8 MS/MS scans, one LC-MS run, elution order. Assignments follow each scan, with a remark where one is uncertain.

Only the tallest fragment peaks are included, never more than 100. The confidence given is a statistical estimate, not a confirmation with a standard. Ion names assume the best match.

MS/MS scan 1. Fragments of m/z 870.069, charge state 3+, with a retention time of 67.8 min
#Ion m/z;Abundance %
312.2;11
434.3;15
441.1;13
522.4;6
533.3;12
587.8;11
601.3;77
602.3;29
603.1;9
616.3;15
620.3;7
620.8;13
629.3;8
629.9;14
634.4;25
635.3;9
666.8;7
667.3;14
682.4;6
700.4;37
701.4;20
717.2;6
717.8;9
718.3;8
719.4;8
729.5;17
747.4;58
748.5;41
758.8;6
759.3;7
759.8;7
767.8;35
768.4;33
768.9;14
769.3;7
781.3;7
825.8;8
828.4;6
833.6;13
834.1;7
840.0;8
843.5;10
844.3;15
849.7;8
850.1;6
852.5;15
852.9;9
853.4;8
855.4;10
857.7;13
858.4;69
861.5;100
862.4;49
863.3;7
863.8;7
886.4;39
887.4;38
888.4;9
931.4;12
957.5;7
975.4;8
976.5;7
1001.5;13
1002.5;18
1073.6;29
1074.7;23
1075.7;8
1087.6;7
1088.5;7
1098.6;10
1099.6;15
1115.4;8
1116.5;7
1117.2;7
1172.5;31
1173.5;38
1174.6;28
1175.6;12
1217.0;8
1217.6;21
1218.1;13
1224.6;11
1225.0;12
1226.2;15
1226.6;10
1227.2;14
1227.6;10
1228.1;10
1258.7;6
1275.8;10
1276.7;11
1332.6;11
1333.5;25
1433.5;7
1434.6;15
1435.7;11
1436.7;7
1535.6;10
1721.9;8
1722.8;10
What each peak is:
312.2: y2
441.1: y3
601.3: y4
700.4: y5
886.4: y6
1001.5: y7
1173.5: y9
1333.5: y10
667.3: y10^2+
1434.6: y11
717.8: y11^2+
1535.6: y12
768.4: y12^2+
825.8: y13^2+
931.4: y15^2+
434.3: b1
533.3: b2
634.4: b3
747.4: b4
861.5: b5
1073.6: b7
1275.8: b9
1722.8: b13
1217.6: b18^2+
682.4: y5-H2O
1098.6: y8-H2O
759.3: y12-H2O^2+
616.3: b3-H2O
729.5: b4-H2O
843.5: b5-H2O
1258.7: b9-NH3
852.9: b13-H2O^2+
602.3: y4 isotope
635.3: b3 isotope
701.4: y5 isotope
862.4: b5 isotope
1074.7: b7 isotope
Possible peptides:
#1 [TMTpro]-EVTINPDTTC[Carbamidomethyl]GN[Deamidated]DWVC[Carbamidomethyl]EHR (confidence 0.65)
#2 [TMTpro]-EVTINPDTTC[Carbamidomethyl]GNDWVC[Carbamidomethyl]EHR with an M+1 precursor (confidence 0.15)
#3 something unlisted (confidence 0.20)
The 1 Da shift has two readings: isotope or deamidation.
Observed mass: 2607.185 Da

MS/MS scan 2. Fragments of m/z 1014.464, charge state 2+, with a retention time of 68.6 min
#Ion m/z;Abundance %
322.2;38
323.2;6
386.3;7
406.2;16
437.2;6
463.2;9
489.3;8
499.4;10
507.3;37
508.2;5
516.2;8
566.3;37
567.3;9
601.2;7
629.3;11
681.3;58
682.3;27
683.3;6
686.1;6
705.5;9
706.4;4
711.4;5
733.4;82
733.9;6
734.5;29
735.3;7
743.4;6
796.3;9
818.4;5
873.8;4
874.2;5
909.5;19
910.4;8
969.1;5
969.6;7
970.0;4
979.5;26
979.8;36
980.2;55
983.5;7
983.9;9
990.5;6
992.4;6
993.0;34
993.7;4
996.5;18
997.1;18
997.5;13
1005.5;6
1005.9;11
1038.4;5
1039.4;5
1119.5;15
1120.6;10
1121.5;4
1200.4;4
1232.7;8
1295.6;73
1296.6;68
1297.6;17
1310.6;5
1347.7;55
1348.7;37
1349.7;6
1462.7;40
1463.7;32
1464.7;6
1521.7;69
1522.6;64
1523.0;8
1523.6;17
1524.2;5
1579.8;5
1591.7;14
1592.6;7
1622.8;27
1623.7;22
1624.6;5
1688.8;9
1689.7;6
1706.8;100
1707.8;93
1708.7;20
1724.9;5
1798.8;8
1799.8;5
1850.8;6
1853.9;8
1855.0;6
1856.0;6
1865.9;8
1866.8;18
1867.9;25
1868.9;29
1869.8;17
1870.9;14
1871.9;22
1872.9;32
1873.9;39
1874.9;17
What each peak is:
322.2: y2
437.2: y3
566.3: y4
681.3: y5
796.3: y6
909.5: y7
1038.4: y8
1295.6: y10
1521.7: y12
1622.8: y13
406.2: b1
507.3: b2
733.4: b4
990.5: b6
1119.5: b7
1232.7: b8
1347.7: b9
1462.7: b10
1591.7: b11
1706.8: b12
1853.9: b13
489.3: b2-H2O
1688.8: b12-H2O
705.5: a4
1005.5: p-H2O^2+
508.2: b2 isotope
567.3: y4 isotope
682.3: y5 isotope
910.4: y7 isotope
1120.6: b7 isotope
1296.6: y10 isotope
1348.7: b9 isotope
1463.7: b10 isotope
1522.6: y12 isotope
1592.6: b11 isotope
1623.7: y13 isotope
1689.7: b12-H2O isotope
1707.8: b12 isotope
1855.0: b13 isotope
Possible peptides:
#1 [TMTpro]-TTPEPC[Carbamidomethyl]ELDDEDFR (confidence 0.99)
Molecular formula: C79[13C]7H131N19[15N]2O33S | Cleavages seen: 11 of 13 | Observed mass: 2026.913 Da

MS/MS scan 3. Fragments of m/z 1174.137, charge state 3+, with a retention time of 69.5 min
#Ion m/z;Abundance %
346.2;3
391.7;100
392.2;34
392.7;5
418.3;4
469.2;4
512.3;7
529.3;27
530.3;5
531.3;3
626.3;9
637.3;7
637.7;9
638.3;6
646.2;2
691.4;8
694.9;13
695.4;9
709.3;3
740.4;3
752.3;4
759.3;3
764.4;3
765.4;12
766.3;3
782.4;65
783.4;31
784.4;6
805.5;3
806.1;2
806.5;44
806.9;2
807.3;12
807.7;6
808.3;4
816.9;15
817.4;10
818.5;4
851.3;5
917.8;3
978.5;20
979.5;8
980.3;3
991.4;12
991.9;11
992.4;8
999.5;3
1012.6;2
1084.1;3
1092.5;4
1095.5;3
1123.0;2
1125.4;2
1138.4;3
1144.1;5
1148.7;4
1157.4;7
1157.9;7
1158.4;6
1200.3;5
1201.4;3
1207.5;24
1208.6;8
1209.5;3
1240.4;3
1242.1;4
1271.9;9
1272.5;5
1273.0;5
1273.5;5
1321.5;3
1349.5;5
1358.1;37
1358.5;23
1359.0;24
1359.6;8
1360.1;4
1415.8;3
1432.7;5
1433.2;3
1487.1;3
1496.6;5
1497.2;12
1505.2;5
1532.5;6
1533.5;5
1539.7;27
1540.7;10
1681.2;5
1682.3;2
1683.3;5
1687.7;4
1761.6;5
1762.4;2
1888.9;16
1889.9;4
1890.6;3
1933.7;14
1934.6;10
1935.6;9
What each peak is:
529.3: y4
782.4: y6
391.7: y6^2+
1273.5: y10
637.7: y10^2+
694.9: y11^2+
752.3: y12^2+
816.9: y13^2+
917.8: y15^2+
991.4: y16^2+
1157.4: y19^2+
1271.9: y21^2+
1358.1: y23^2+
418.3: b1
691.4: b3
806.5: b4
978.5: b6
1092.5: b7
1207.5: b8
1539.7: b11
1888.9: b14
1496.6: b23^2+
512.3: y4-NH3
764.4: y6-H2O
765.4: y6-NH3
1095.5: y9-H2O
530.3: y4 isotope
766.3: y6-NH3 isotope
783.4: y6 isotope
979.5: b6 isotope
1208.6: b8 isotope
1540.7: b11 isotope
1889.9: b14 isotope
Possible peptides:
#1 [TMTpro]-LLC[Carbamidomethyl]N[Deamidated]GDNDC[Carbamidomethyl]GDFSDEDDC[Carbamidomethyl]ESDPRPPC[Carbamidomethyl]R (confidence 0.98)
Molecular formula: C132[13C]7H211N39[15N]2O58S4 | Cleavages seen: 14 of 26 | Observed mass: 3519.389 Da

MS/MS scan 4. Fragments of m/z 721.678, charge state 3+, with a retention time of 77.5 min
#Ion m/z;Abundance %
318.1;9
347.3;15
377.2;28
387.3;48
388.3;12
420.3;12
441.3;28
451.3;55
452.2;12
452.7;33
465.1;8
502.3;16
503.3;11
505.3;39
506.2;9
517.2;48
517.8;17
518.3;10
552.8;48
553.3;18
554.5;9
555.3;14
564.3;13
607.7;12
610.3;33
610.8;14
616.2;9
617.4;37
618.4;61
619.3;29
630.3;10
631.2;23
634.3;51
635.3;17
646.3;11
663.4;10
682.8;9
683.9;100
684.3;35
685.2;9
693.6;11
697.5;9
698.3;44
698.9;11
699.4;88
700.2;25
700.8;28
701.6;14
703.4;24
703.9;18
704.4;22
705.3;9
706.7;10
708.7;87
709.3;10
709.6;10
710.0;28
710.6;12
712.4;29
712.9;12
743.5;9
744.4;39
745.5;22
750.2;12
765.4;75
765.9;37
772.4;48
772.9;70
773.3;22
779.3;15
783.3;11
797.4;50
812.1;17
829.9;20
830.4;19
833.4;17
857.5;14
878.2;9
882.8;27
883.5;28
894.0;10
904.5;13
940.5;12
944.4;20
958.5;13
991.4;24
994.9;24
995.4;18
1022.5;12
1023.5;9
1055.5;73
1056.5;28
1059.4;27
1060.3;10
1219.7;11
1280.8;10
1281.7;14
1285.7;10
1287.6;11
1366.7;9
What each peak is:
377.2: y3
505.3: y4
634.3: y5
797.4: y6
944.4: y7
1059.4: y8
630.3: y10^2+
617.4: b4
833.4: b6
904.5: b7
517.2: b8^2+
552.8: b9^2+
1219.7: b10
610.3: b10^2+
1366.7: b11
683.9: b11^2+
765.4: b12^2+
829.9: b13^2+
894.0: b14^2+
994.9: b16^2+
616.2: y5-H2O
779.3: y6-H2O
506.2: y4 isotope
635.3: y5 isotope
1060.3: y8 isotope
Possible peptides:
#1 [TMTpro]-AAAVSEAEADFYEQN[Deamidated]SR (confidence 0.60)
#2 [TMTpro]-AAAVSEAEADFYEQ[Deamidated]NSR (confidence 0.30)
The doubt is over which residue is modified.
Observed mass: 2162.012 Da

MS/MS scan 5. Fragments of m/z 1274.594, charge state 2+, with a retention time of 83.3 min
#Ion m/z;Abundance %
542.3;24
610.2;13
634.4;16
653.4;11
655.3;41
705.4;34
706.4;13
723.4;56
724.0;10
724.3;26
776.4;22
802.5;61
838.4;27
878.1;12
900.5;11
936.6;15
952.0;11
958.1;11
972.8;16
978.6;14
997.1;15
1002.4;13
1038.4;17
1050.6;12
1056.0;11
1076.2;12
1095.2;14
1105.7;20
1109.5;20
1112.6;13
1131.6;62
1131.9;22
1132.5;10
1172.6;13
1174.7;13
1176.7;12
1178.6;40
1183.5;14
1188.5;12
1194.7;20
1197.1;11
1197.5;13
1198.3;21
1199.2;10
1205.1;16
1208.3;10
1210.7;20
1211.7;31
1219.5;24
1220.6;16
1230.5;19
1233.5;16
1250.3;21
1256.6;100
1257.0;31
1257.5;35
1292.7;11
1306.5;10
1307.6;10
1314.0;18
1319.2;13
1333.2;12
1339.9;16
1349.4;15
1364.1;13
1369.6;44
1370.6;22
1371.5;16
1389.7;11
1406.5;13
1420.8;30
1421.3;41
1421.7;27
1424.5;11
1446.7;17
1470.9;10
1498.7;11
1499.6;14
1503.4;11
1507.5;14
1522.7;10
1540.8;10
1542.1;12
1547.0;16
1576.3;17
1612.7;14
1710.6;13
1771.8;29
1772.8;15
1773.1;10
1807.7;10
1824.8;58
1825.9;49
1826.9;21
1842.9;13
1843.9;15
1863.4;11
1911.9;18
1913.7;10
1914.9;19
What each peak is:
610.2: y5
723.4: y6
838.4: y7
1038.4: y9
1369.6: y12
1498.7: y13
1771.8: y15
1842.9: y16
1913.7: y17
634.4: b3
705.4: b4
776.4: b5
936.6: b6
1178.6: b8
1824.8: b14
1370.6: y12 isotope
1772.8: y15 isotope
1825.9: b14 isotope
1843.9: y16 isotope
Possible peptides:
#1 [TMTpro]-DTLAAC[Carbamidomethyl]LEGNC[Carbamidomethyl]AEDLGTNYR with an M+1 precursor (confidence 0.98)
Molecular formula: C98[13C]7H168N28[15N]2O39S2 | Cleavages seen: 10 of 19 | Observed mass: 2547.173 Da (M+1 peak)

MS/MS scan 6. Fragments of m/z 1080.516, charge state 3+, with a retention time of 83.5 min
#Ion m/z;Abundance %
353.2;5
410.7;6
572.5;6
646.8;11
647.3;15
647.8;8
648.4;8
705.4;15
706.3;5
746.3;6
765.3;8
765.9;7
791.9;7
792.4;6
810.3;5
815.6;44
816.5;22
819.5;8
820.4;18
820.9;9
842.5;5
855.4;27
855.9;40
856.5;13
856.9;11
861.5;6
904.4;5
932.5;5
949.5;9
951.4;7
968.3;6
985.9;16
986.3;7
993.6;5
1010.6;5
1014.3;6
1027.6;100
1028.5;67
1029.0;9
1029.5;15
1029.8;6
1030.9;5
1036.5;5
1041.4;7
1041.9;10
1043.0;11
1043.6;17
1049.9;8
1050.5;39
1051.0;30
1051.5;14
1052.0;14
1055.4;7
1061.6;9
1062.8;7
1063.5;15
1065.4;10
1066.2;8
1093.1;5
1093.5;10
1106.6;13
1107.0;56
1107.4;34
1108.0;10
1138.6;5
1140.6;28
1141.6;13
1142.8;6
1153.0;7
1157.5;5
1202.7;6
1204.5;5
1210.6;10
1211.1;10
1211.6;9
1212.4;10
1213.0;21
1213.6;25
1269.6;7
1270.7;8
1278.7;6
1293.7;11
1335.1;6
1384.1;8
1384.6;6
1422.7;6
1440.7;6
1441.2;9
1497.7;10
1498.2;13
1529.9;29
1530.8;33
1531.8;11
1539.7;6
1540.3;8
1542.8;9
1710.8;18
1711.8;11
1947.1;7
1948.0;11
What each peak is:
815.6: y8
1027.6: y10
1140.6: y11
1269.6: y12
1529.9: y14
765.3: y14^2+
1947.1: y17
1210.6: y21^2+
705.4: b3
353.2: b3^2+
820.4: b4
410.7: b4^2+
1293.7: b8
647.3: b8^2+
1422.7: b9
791.9: b10^2+
1710.8: b11
855.9: b11^2+
904.4: b12^2+
985.9: b13^2+
1050.5: b14^2+
1107.0: b15^2+
1213.0: b17^2+
1384.1: b21^2+
1440.7: b22^2+
1497.7: b23^2+
1010.6: y10-NH3
949.5: b5-H2O
1063.5: b6-H2O
706.3: b3 isotope
816.5: y8 isotope
1028.5: y10 isotope
1141.6: y11 isotope
1530.8: y14 isotope
1711.8: b11 isotope
Possible peptides:
#1 [TMTpro]-REN[Deamidated]DFNPDEC[Carbamidomethyl]QPYELPDGSVVINAR (confidence 0.85)
#2 [TMTpro]-R[Deamidated]ENDFNPDEC[Carbamidomethyl]QPYELPDGSVVINAR (confidence 0.05)
The doubt is over which residue is modified.
Molecular formula: C132[13C]7H212N36[15N]2O49S | Cleavages seen: 14 of 24 | Observed mass: 3238.526 Da

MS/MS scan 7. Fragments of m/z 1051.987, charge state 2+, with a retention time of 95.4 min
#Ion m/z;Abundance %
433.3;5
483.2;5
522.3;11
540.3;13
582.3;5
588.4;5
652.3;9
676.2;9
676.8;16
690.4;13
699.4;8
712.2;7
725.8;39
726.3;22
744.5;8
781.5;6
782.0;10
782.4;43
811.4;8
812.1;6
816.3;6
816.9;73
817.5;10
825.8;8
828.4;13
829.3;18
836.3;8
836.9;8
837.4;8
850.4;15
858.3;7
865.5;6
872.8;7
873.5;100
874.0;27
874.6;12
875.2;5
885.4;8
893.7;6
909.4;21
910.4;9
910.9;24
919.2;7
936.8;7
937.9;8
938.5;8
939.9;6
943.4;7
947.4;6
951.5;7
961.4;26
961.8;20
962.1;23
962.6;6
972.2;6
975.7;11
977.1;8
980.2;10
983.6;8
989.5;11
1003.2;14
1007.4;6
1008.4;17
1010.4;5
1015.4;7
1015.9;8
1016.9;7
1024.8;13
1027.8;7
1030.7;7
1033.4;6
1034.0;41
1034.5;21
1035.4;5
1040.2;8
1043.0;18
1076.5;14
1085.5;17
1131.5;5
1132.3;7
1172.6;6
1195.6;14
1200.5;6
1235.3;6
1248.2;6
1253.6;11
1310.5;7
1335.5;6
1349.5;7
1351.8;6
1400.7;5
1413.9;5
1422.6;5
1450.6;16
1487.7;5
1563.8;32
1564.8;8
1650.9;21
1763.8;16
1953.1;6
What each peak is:
540.3: y5
1253.6: y11
433.3: b1
690.4: b3
850.4: b4
947.4: b5
1076.5: b6
1450.6: b9
1563.8: b10
1763.8: b12
522.3: y5-H2O
1043.0: p-H2O^2+
1564.8: b10 isotope
Possible peptides:
#1 [TMTpro]-QQEC[Carbamidomethyl]PEC[Carbamidomethyl]DVLSLGTY (confidence 0.90)
Molecular formula: C82[13C]7H140N20[15N]2O32S2 | Cleavages seen: 8 of 14 | Observed mass: 2101.959 Da

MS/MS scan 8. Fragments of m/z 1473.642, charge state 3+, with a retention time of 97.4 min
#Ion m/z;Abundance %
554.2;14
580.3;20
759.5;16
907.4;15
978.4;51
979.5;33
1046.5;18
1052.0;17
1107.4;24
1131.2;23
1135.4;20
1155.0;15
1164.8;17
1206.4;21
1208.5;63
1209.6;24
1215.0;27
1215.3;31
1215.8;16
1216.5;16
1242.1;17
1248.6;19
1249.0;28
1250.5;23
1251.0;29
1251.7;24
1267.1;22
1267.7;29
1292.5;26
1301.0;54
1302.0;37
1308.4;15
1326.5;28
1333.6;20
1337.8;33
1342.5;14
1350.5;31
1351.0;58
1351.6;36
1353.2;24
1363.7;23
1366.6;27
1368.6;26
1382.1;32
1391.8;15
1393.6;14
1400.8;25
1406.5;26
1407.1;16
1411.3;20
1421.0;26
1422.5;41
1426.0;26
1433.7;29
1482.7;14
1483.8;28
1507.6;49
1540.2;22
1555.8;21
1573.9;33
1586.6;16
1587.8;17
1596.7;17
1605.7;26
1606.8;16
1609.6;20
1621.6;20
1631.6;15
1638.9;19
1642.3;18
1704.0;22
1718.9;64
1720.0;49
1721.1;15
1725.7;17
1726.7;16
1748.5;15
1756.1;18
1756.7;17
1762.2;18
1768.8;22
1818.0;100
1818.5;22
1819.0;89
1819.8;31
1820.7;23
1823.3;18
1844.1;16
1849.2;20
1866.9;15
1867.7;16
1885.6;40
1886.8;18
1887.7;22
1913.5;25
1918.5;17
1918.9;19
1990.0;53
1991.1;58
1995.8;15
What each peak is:
554.2: y4
978.4: y7
1107.4: y8
1208.5: y9
1366.6: y11
1725.7: y14
1885.6: y15
1164.8: y19^2+
1215.3: y20^2+
1250.5: y21^2+
1301.0: y22^2+
1351.0: y23^2+
1407.1: y24^2+
1586.6: y27^2+
1756.7: y30^2+
580.3: b2
907.4: b5
1135.4: b7
1248.6: b8
1363.7: b9
1267.7: b20^2+
979.5: y7 isotope
1209.6: y9 isotope
1726.7: y14 isotope
1886.8: y15 isotope
Possible peptides:
#1 [TMTpro]-C[Carbamidomethyl]DPTEVELDN[Deamidated]QIVTATQSNIC[Carbamidomethyl]DEDSATETC[Carbamidomethyl]YTYDR (confidence 0.35)
#2 [TMTpro]-C[Carbamidomethyl]DPTEVELDNQ[Deamidated]IVTATQSNIC[Carbamidomethyl]DEDSATETC[Carbamidomethyl]YTYDR (confidence 0.30)
#3 [TMTpro]-C[Carbamidomethyl]DPTEVELDNQIVTATQSNIC[Carbamidomethyl]DEDSATETC[Carbamidomethyl]YTYDR with an M+1 precursor (confidence 0.20)
Observed mass: 4417.904 Da

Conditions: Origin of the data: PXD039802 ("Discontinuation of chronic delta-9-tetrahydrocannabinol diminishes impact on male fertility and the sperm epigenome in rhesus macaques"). The biological source of the sample is Macaca mulatta. Sample details: run type: fraction series; material: seminal fluid; mixed conditions: pre-THC, moderate THC, heavy THC and post-discontinuation samples plus pooled reference. Proteolysis: trypsin. These spectra were measured on Orbitrap Fusion. Fragment tolerance: 0.5 m/z.